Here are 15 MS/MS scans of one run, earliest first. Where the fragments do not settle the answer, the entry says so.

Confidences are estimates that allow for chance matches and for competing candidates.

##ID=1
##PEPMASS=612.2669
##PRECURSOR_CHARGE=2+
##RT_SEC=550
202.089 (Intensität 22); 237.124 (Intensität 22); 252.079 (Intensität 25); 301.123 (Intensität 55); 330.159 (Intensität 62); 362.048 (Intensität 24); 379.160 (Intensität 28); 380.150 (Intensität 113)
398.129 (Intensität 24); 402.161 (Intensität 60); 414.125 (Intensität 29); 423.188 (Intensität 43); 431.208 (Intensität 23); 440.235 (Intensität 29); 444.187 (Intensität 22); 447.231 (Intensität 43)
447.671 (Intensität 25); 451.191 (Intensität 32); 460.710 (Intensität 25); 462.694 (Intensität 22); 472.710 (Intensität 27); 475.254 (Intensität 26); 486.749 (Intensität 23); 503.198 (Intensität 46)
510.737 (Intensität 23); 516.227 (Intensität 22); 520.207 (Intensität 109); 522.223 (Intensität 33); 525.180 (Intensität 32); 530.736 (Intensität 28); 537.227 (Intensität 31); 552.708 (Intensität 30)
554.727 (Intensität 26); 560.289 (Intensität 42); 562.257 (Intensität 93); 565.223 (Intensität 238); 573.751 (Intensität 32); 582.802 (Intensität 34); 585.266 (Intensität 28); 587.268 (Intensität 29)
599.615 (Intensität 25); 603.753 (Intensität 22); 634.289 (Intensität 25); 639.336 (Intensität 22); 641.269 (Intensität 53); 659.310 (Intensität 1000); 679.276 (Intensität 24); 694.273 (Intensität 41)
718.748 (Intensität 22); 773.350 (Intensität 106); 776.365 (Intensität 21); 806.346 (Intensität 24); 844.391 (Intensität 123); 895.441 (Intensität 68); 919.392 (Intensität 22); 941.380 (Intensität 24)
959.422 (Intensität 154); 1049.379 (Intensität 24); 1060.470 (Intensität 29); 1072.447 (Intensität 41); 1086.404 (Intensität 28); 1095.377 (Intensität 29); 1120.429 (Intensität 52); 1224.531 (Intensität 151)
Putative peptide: YTDANPN[Deamidated]GNTR
Estimated confidence: 99%
Ions assigned:
- 237.124: a2
- 330.159: y6²⁺
- 380.150: b3
- 402.161: internal TDAN
- 423.188: a4
- 447.231: y4
- 451.191: b4
- 522.223: y10-NH3²⁺
- 530.736: y10²⁺
- 537.227: a5
- 562.257: y5
- 565.223: b5
- 603.753: precursor-NH3²⁺
- 659.310: y6
- 773.350: y7
- 844.391: y8
- 959.422: y9
- 1060.470: y10

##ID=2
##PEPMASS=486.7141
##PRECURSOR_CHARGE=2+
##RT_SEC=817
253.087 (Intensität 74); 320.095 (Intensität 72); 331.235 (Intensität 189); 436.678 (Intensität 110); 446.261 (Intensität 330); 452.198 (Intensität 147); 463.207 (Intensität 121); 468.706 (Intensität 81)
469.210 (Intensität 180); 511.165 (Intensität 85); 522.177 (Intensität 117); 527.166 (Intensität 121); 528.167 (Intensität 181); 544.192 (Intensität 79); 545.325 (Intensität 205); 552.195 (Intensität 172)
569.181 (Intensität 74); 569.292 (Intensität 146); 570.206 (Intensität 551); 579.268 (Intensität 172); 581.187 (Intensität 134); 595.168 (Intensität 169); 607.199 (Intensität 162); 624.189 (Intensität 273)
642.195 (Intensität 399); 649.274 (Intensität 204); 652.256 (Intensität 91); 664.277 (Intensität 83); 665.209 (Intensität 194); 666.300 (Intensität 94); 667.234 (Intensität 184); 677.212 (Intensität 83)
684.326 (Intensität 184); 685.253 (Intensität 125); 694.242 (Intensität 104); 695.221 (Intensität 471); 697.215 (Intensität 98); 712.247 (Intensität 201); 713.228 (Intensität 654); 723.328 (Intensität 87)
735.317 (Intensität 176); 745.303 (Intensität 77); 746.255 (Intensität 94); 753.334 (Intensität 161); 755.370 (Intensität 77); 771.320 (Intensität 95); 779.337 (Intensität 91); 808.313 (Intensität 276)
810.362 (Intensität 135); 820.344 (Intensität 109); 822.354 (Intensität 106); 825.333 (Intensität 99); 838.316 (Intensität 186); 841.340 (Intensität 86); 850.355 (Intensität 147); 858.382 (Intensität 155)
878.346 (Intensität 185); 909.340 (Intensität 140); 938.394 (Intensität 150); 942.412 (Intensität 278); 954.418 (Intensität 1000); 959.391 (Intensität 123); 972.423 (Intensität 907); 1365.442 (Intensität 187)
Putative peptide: NSSDVDAIK with an aluminium ion in place of three protons (+23.958 Da) (unlocalised)
Estimated confidence: 90%
Ions assigned:
- 331.235: y3
- 446.261: y4
- 527.166: b5
- 545.325: y5
- 624.189: b6-H2O
- 642.195: b6
- 666.300: y6-H2O
- 684.326: y6
- 695.221: b7-H2O
- 713.228: b7
- 753.334: y7-H2O
- 808.313: b8-H2O
- 841.340: y8-NH3
- 858.382: y8
- 972.423: precursor

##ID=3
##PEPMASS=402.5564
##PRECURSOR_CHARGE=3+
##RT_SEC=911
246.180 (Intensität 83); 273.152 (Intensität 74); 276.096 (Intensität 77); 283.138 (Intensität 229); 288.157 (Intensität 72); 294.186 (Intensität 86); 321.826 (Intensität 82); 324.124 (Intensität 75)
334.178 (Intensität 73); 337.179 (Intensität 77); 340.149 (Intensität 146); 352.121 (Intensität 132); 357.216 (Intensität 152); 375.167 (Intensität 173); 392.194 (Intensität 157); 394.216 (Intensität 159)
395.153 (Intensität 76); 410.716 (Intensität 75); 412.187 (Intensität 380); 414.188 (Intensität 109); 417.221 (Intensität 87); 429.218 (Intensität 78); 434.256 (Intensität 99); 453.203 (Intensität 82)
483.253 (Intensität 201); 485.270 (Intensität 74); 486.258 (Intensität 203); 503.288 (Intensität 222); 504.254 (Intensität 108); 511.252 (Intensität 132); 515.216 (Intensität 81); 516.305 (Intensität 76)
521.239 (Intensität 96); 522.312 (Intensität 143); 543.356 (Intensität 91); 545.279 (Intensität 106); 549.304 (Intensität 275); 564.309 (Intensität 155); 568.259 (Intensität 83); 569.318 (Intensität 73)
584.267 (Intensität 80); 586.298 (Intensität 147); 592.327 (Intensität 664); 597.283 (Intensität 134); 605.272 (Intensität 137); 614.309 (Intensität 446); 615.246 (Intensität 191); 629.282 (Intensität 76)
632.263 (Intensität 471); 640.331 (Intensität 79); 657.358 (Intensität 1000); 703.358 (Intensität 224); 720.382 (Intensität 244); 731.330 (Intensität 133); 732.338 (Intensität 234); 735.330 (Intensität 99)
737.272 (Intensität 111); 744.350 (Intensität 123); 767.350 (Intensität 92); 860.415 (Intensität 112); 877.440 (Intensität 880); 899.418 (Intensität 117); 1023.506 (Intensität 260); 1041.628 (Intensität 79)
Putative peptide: KSLGYAT[Dehydrated]QEVK
Estimated confidence: 90%
Ions assigned:
- 246.180: y2
- 283.138: internal AT[Dehydrated]Q
- 334.178: internal LGY
- 357.216: y3-H2O
- 375.167: internal GYAT[Dehydrated]
- 410.716: y7²⁺
- 485.270: y4-H2O
- 486.258: y4-NH3
- 503.288: y4
- 549.304: b5
- 640.331: y6-NH3
- 657.358: y6
- 860.415: y8-NH3
- 877.440: y8

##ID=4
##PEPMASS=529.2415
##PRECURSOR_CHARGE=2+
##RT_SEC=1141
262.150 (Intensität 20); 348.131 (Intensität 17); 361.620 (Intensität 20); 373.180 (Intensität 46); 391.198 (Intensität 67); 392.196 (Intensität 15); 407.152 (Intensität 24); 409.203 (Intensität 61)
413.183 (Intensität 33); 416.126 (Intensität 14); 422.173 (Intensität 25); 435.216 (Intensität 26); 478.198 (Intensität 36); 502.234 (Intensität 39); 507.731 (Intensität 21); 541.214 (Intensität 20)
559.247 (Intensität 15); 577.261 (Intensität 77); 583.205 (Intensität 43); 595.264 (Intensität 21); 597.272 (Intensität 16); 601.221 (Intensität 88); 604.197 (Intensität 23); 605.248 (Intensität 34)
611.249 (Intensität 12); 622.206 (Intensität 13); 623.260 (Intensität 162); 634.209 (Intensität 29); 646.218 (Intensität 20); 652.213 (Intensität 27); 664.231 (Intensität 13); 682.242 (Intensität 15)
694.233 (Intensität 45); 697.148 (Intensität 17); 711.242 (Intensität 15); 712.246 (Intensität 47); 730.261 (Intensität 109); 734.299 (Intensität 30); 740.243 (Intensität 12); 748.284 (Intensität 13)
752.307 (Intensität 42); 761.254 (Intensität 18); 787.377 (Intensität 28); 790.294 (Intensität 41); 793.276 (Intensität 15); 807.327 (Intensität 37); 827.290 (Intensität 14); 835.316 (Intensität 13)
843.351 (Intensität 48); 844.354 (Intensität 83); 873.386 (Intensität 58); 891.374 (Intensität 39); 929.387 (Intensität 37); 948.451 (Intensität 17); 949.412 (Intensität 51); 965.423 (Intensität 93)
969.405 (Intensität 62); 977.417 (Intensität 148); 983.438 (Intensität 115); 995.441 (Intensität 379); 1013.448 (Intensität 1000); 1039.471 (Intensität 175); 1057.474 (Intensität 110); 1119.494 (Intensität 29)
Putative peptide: TLLEGEESR with an aluminium ion in place of three protons (+23.958 Da) (unlocalised)
Estimated confidence: 40%
Ions assigned:
- 262.150: y2
- 373.180: y3-H2O
- 391.198: y3
- 422.173: y7²⁺
- 583.205: y5-H2O
- 601.221: y5
- 712.246: y6-H2O
- 730.261: y6
- 843.351: y7
- 1057.474: precursor

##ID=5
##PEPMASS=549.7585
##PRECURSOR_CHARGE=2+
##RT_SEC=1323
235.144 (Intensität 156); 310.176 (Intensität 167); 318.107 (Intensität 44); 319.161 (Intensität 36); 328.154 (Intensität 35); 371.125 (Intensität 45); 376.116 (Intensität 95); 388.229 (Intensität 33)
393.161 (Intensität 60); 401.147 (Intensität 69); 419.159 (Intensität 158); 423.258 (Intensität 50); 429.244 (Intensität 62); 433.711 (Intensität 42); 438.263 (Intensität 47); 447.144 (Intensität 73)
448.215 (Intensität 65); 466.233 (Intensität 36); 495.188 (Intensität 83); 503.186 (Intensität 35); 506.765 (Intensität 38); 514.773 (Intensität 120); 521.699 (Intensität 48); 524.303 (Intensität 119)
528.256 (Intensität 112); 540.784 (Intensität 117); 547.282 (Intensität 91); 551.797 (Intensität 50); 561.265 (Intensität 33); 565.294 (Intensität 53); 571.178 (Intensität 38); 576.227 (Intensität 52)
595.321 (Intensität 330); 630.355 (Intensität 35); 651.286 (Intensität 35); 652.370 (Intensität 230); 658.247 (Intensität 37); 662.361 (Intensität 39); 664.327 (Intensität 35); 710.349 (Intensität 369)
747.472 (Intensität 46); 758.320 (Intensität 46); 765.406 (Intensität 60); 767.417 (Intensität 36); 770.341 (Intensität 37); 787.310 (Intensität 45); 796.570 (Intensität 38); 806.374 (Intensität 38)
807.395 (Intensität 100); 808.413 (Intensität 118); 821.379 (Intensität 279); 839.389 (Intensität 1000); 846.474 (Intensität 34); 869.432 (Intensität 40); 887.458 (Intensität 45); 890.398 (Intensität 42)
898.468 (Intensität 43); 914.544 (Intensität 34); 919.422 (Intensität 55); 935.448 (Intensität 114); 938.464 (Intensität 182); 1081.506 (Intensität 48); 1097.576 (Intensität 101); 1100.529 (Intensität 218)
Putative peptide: YD[Dehydrated]DAQTIYK
Estimated confidence: 20%
Lower-ranked matches: YDD[Dehydrated]AQTIYK, 20%
These differ only in where the modification sits.
Ions assigned under the best match:
- 310.176: y2
- 376.116: b3
- 419.159: a4
- 423.258: y3
- 447.144: b4
- 524.303: y4
- 652.370: y5
- 658.247: b6-H2O
- 935.448: y8

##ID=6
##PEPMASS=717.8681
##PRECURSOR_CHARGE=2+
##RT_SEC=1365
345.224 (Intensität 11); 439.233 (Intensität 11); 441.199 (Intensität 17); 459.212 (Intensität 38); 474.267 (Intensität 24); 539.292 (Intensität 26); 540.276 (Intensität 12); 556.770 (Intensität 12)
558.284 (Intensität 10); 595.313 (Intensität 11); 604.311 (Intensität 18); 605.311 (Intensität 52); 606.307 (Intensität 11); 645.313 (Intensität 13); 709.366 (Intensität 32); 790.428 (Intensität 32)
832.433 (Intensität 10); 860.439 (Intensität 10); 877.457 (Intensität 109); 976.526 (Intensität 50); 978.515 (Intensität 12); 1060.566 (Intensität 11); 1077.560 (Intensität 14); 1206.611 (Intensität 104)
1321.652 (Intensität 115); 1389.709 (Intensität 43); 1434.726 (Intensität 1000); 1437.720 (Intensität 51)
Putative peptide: LDETVSK[Carbamidomethyl]MEAVR
Estimated confidence: 75%
Ions assigned:
- 345.224: y3
- 439.233: y7²⁺
- 441.199: b4-H2O
- 459.212: b4
- 474.267: y4
- 539.292: y9²⁺
- 540.276: b5-H2O
- 558.284: b5
- 605.311: y5
- 645.313: b6
- 709.366: precursor-NH3²⁺
- 790.428: y6
- 860.439: y7-NH3
- 877.457: y7
- 976.526: y8
- 1060.566: y9-NH3
- 1077.560: y9
- 1206.611: y10
- 1321.652: y11
- 1434.726: precursor

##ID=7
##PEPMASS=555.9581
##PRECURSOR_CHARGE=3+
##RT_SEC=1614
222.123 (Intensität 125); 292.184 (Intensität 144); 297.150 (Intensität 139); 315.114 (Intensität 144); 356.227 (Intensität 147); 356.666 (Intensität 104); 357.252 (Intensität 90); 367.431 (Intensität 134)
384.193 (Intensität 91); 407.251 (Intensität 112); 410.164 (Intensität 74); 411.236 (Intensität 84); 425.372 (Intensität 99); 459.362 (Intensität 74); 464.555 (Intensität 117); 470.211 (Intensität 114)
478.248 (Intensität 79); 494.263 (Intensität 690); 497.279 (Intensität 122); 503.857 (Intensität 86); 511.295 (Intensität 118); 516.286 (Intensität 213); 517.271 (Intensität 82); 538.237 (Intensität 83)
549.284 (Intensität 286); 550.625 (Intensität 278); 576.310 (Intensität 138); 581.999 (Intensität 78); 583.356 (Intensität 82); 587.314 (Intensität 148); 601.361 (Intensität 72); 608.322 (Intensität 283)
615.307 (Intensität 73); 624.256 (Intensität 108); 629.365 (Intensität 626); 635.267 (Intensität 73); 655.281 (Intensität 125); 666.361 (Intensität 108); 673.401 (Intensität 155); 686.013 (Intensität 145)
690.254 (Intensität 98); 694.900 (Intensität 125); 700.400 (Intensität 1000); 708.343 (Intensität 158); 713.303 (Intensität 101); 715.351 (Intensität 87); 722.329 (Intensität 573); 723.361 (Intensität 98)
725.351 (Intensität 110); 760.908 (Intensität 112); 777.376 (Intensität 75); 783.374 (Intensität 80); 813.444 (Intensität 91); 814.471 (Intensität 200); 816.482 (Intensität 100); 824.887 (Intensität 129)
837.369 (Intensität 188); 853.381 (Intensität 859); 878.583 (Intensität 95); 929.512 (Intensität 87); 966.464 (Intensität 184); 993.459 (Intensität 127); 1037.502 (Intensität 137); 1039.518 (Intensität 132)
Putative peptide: AK[Carbamidomethyl]TASLAIMNNPSYK
Estimated confidence: 30%
Lower-ranked matches: [Carbamidomethyl]-AKTASLAIMNNPSYK, 10%
These differ only in where the modification sits.
Ions assigned under the best match:
- 407.251: b8²⁺
- 411.236: b4-H2O
- 494.263: y4
- 516.286: b5
- 629.365: b6
- 700.400: b7
- 853.381: y7
- 966.464: y8
- 1037.502: y9

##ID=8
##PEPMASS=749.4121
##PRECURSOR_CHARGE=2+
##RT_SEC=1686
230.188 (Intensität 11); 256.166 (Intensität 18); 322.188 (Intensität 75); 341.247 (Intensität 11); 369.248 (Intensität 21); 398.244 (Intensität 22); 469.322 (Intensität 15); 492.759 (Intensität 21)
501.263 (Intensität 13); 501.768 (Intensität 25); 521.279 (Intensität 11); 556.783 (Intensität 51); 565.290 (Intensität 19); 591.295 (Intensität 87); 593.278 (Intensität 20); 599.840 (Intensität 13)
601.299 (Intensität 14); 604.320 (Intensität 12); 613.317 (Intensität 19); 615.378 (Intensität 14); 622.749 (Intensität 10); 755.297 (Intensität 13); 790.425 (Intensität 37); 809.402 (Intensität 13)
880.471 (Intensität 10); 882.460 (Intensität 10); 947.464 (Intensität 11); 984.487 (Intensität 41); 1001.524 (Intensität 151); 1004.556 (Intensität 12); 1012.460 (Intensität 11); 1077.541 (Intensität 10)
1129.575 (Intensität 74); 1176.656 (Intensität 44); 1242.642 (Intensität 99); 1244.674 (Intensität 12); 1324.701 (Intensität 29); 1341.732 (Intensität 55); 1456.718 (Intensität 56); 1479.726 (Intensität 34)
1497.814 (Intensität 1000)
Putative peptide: GVVIQPNAKPGDFR
Estimated confidence: 99%
Ions assigned:
- 256.166: b3
- 322.188: y2
- 369.248: b4
- 501.263: y9²⁺
- 556.783: y10-NH3²⁺
- 565.290: y10²⁺
- 591.295: y5
- 613.317: y11-NH3²⁺
- 790.425: y7
- 984.487: y9-NH3
- 1001.524: y9
- 1129.575: y10
- 1176.656: b12
- 1242.642: y11
- 1324.701: y12-NH3
- 1341.732: y12
- 1497.814: precursor

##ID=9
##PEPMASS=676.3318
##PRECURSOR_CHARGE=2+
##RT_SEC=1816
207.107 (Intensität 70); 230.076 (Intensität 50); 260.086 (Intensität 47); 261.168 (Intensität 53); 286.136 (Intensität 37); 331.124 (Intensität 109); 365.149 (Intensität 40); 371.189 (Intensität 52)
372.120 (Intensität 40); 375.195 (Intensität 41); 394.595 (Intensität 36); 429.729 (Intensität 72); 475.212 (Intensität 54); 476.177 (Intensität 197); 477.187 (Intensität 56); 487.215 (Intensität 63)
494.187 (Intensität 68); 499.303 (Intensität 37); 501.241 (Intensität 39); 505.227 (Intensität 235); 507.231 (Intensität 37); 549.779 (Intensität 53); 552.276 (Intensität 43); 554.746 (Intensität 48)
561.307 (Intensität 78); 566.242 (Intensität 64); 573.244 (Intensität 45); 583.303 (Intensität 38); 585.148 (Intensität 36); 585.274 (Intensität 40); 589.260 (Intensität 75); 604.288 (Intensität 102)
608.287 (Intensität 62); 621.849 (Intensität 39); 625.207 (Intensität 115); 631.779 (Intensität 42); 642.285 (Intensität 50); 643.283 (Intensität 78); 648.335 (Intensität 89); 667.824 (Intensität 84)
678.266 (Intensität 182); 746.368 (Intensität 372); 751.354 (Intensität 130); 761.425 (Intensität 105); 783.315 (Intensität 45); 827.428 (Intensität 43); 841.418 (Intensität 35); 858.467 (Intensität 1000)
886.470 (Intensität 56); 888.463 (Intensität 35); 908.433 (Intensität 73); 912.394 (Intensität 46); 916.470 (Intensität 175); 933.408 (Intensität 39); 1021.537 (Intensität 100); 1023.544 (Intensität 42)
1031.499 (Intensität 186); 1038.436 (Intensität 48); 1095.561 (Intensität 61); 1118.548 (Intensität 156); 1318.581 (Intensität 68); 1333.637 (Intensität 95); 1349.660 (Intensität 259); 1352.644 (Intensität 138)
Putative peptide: NN[Deamidated]TYPLSVSAER
Estimated confidence: 60%
Lower-ranked matches: N[Deamidated]NTYPLSVSAER, 35%
These differ only in where the modification sits.
Ions assigned under the best match:
- 230.076: b2
- 331.124: b3
- 375.195: y3
- 476.177: b4-H2O
- 494.187: b4
- 561.307: y5
- 648.335: y6
- 667.824: precursor-NH3²⁺
- 761.425: y7
- 858.467: y8
- 1021.537: y9

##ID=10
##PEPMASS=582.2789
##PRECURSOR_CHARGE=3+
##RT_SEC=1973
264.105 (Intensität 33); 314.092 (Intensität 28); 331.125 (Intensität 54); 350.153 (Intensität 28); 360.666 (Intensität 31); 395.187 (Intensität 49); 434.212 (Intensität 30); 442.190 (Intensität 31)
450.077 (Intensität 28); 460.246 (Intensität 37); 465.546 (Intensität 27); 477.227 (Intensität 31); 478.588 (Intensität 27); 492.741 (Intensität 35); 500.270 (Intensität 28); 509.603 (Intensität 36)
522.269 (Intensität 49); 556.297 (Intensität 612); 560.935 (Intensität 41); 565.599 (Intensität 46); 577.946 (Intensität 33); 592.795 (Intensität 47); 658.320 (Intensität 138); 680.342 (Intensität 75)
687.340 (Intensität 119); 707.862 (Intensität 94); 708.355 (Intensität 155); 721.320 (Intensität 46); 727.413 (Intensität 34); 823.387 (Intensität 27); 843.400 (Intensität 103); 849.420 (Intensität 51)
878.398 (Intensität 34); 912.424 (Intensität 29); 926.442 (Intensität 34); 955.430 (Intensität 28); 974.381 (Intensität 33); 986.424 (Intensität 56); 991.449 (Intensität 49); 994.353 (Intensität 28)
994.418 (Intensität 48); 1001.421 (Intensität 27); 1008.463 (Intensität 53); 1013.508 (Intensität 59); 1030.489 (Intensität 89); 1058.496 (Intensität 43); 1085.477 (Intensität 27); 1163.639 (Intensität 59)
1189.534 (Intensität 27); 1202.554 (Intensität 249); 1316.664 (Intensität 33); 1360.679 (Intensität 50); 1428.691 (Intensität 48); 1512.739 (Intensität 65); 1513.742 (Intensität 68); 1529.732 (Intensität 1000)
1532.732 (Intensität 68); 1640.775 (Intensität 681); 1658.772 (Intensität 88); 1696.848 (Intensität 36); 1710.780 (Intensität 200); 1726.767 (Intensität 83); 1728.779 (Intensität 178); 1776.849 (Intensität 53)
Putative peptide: SQDVLH[Carbamidomethyl]SAYMPHFR
Estimated confidence: 75%
Ions assigned:
- 314.092: b3-NH3
- 331.125: b3
- 360.666: b6-NH3²⁺
- 522.269: internal DVLH[Carbamidomethyl]
- 556.297: y4
- 658.320: y10²⁺
- 687.340: y5
- 707.862: y11²⁺
- 878.398: b8-NH3
- 991.449: y8-NH3
- 1008.463: y8
- 1030.489: a9
- 1058.496: b9
- 1189.534: b10
- 1202.554: y9
- 1529.732: y12
- 1640.775: y13-NH3

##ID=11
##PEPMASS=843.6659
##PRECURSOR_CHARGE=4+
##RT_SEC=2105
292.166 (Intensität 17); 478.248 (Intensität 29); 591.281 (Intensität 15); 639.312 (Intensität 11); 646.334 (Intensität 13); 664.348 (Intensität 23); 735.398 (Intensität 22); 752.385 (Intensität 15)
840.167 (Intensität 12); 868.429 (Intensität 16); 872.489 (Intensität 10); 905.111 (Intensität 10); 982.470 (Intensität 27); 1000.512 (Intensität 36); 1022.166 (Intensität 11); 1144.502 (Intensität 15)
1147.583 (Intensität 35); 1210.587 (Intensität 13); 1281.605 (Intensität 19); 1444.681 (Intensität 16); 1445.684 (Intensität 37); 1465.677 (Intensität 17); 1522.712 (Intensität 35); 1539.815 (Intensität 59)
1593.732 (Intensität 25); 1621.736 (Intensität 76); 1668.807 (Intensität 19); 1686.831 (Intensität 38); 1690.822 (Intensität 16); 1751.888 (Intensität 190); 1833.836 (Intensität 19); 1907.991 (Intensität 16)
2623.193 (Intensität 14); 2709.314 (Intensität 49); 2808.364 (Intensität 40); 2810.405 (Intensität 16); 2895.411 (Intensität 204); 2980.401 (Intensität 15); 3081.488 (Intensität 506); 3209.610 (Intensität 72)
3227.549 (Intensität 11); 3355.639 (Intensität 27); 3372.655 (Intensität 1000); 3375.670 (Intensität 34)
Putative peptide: YKW[Oxidation]AVSGDRQDAAGVPDAPSHFQHTAGLVFK
Estimated confidence: 25%
Ions assigned:
- 292.166: b2
- 646.334: b5-H2O
- 664.348: b5
- 872.489: y8
- 1539.815: y14
- 1751.888: y16
- 1907.991: y18

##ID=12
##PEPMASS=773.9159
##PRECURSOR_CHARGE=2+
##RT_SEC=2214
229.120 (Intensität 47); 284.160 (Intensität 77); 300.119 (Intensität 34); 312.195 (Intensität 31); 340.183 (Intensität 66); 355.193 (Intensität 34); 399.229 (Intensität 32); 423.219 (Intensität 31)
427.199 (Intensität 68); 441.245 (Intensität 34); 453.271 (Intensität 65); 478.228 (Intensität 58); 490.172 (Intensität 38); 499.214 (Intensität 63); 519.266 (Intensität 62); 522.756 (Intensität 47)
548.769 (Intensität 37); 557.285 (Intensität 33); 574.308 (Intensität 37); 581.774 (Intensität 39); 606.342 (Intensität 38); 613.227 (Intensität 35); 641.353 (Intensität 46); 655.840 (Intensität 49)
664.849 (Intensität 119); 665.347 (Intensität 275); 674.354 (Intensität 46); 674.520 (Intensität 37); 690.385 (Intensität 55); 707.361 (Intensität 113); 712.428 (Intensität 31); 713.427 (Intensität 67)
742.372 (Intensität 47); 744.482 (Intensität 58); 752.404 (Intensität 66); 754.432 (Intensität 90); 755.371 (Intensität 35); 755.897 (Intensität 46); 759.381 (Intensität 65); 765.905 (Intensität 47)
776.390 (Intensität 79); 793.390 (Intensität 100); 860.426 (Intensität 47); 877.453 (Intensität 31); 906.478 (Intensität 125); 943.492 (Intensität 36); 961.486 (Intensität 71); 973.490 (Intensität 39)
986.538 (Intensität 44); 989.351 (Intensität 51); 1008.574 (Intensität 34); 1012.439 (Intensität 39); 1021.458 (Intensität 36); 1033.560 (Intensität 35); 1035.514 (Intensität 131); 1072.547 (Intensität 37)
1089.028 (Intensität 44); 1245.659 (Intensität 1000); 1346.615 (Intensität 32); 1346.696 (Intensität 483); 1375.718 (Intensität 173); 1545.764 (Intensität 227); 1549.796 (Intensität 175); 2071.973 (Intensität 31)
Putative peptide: VTTPIEISMNSVQK
Estimated confidence: 85%
Ions assigned:
- 284.160: b3-H2O
- 312.195: internal TPI
- 399.229: b4
- 453.271: internal PIEI
- 641.353: b6
- 664.849: y12-H2O²⁺
- 665.347: y12-NH3²⁺
- 754.432: b7
- 793.390: y7
- 906.478: y8
- 1035.514: y9
- 1245.659: y11
- 1346.696: y12

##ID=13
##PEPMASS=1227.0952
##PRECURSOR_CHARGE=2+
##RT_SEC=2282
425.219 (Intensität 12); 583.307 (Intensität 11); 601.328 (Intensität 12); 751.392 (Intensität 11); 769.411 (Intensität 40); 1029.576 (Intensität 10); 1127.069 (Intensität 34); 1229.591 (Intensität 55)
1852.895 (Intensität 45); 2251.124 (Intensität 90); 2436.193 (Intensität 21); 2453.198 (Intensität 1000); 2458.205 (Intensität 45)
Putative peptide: TTPTLSPAPSTDLTNANQFAYSR
Estimated confidence: 60%
Ions assigned:
- 425.219: y3
- 583.307: b6-H2O
- 601.328: b6
- 751.392: b8-H2O
- 769.411: b8
- 1852.895: y17
- 2251.124: y21

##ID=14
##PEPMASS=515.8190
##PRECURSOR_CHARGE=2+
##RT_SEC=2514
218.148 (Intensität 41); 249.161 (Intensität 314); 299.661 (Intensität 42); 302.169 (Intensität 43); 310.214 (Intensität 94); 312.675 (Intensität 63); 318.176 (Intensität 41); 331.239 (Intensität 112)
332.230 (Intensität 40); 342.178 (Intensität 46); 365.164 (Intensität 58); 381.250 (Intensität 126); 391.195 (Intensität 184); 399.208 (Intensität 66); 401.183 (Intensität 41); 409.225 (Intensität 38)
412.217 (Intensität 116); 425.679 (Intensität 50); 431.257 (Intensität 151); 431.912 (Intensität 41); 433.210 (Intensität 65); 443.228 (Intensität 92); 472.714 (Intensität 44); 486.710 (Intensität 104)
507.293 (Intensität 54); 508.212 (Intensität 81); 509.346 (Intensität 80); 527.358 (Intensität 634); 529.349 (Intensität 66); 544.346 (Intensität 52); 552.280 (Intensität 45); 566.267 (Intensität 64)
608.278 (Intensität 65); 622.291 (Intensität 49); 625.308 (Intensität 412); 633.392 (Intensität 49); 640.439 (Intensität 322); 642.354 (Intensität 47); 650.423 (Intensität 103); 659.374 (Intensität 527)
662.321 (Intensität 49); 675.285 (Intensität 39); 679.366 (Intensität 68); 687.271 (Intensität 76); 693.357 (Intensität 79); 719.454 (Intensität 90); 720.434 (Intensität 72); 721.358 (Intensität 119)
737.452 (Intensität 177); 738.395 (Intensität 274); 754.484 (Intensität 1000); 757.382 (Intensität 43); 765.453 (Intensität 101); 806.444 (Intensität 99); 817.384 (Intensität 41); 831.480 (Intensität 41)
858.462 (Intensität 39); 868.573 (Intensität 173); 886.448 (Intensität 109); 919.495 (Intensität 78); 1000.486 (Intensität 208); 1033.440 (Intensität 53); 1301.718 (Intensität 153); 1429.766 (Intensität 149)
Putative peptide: YLNIPVLAK
Estimated confidence: 95%
Ions assigned:
- 218.148: y2
- 249.161: a2
- 310.214: internal IPV
- 331.239: y3
- 381.250: internal PVLA
- 391.195: b3
- 527.358: y5
- 640.439: y6
- 737.452: y7-NH3
- 754.484: y7

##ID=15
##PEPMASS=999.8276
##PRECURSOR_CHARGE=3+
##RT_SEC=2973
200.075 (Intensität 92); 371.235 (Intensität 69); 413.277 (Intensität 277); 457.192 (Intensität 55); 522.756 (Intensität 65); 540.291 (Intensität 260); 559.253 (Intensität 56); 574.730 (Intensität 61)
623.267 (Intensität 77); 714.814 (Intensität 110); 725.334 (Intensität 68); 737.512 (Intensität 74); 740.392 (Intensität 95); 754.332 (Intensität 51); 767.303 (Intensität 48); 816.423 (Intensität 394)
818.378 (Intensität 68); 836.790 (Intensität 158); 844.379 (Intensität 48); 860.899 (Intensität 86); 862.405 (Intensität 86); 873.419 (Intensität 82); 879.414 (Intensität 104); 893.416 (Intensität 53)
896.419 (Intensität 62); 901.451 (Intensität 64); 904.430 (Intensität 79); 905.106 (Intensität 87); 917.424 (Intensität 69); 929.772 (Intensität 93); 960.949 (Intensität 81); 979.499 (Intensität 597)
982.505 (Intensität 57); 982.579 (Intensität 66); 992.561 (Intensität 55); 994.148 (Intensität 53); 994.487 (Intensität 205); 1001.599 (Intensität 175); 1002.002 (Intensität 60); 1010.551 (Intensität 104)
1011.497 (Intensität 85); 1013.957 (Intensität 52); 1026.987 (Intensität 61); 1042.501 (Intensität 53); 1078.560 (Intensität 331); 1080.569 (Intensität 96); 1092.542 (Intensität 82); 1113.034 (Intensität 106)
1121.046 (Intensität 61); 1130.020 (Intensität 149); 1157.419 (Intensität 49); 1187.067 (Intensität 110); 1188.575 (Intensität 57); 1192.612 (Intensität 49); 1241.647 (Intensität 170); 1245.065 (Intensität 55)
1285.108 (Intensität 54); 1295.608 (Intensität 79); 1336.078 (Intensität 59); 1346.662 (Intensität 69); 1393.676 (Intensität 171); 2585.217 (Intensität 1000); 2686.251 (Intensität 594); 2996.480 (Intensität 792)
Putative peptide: VLVTPDNPYGLTFDTTYVYGQNQTIR with a sodium ion in place of a proton (+21.982 Da); the site is not settled
Estimated confidence: 40%
Ions assigned:
- 371.235: y3-H2O
- 413.277: b4
- 816.423: y7
- 979.499: y8
- 982.505: b9-NH3
- 994.148: precursor-NH3³⁺
- 1078.560: y9
- 1121.046: y19-H2O²⁺
- 1130.020: y19²⁺
- 1187.067: y20²⁺
- 1241.647: y10
- 2585.217: y22
- 2686.251: y23

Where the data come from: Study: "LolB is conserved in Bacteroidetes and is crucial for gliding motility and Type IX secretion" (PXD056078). Origin (species): Flavobacterium johnsoniae. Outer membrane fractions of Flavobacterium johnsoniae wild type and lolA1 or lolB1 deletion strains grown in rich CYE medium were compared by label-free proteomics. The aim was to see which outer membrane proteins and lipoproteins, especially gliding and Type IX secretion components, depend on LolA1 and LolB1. The protease here was trypsin. Measured on timsTOF Pro.